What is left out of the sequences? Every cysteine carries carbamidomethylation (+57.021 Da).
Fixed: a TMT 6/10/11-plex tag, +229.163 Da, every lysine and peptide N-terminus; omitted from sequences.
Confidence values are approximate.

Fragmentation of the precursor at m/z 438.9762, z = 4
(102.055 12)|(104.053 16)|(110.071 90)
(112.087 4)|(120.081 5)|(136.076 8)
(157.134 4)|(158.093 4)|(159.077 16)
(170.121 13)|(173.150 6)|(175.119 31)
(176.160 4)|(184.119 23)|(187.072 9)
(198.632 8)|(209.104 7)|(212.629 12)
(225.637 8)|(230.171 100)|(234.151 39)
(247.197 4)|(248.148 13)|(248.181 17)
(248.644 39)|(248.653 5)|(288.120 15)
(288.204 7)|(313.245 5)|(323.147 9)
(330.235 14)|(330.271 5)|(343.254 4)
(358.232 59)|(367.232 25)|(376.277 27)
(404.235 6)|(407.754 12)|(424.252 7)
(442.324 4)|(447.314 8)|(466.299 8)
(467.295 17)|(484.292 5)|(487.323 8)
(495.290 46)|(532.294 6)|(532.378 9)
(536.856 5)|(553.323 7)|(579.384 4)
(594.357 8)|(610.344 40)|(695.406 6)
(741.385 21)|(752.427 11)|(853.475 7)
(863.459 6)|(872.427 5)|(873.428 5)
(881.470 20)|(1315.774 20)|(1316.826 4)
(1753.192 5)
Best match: QHVTGEMMGGHAIR (confident, 99%)
Precursor mass error: -0.3 ppm
Explained intensity: 62%
Bonds covered: 12 of 13
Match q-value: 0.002
Protein match: Cathepsin B (CTSB, P07858)
Residues: 268-281
Organism: Homo sapiens
Residues the ladder does not order: H11-A12
Fragment ions: 230.171 (tag ion), 110.071 (H immonium), 358.232 (b1), 495.290 (b2), 610.344 (y6), 175.119 (y1), 741.385 (y7), 881.470 (b6), 467.295 (a2), 104.053 (M immonium), 159.077 (internal-TG), 288.120 (internal-TGE), 330.235 (a1), 248.148 (b2(2+)), 102.055 (E immonium), 752.427 (b5), 323.147 (internal-GGHA), 187.072 (internal-GE), 594.357 (b3), 288.204 (y2), 853.475 (a6), 553.323 (y5), 209.104 (internal-HA), 695.406 (b4), 863.459 (b6-H2O), 873.428 (y8 13C), 248.653 (y4(2+)), 872.427 (y8), 112.087 (R-NH3 immonium), 158.093 (y1-NH3)

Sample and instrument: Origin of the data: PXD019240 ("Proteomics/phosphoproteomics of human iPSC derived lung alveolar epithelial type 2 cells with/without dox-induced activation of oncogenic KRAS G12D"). Sampled organism(s): Homo sapiens. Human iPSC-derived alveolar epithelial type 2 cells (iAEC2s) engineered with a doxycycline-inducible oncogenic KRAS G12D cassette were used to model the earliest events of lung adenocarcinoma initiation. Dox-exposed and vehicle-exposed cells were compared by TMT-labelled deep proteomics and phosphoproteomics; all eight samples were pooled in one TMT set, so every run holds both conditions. Recorded for this sample: strain: iPSC line with NKX2-1 GFP and SFTPC tdTomato reporters; material: iPSC-derived alveolar epithelial type 2 cells; genotype: doxycycline-inducible KRAS G12D in AAVS1; extract: whole proteome; tmt mix: doxycycline vs vehicle. The digestion used trypsin. Data acquired on Q Exactive HF-X. Note that fragments of known charge are reported as if singly charged.